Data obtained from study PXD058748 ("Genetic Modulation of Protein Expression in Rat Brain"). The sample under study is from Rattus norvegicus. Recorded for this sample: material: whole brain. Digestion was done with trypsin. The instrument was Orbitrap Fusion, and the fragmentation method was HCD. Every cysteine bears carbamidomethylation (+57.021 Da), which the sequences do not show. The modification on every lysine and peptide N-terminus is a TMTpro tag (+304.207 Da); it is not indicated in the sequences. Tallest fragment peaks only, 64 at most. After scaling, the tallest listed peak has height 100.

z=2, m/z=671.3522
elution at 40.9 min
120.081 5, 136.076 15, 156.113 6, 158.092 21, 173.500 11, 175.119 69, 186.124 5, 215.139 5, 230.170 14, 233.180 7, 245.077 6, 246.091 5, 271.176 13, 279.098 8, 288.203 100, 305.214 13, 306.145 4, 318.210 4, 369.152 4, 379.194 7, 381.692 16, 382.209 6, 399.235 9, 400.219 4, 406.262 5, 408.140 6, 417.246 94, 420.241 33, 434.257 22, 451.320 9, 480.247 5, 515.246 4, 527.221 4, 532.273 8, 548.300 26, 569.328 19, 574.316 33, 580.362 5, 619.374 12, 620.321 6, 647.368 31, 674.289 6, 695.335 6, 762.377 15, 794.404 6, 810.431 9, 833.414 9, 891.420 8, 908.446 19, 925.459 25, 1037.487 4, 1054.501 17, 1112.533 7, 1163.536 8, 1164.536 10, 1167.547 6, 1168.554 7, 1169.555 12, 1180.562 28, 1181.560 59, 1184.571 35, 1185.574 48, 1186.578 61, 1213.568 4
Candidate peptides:
  ENVYDELR [99%]
Modifications: only the fixed ones; Mass error: +0.1 ppm; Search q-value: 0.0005; Precursor neutral mass: 1340.690 Da
Assignments: 136.08: immonium Y, 158.09: y(1)-NH3, 175.12: y(1), 245.08: int DE, 271.18: y(2)-NH3, 279.10: int YD, 288.20: y(2), 305.21: whole tag, 399.24: y(3)-H2O, 400.22: y(3)-NH3, 406.26: a(1), 408.14: int YDE, 417.25: y(3), 434.26: b(1), 515.25: y(4)-NH3, 532.27: y(4), 548.30: b(2), 619.37: a(3), 647.37: b(3), 695.34: y(5), 794.40: y(6), 810.43: b(4), 891.42: y(7)-NH3, 908.45: y(7), 925.46: b(5), 1054.50: b(6)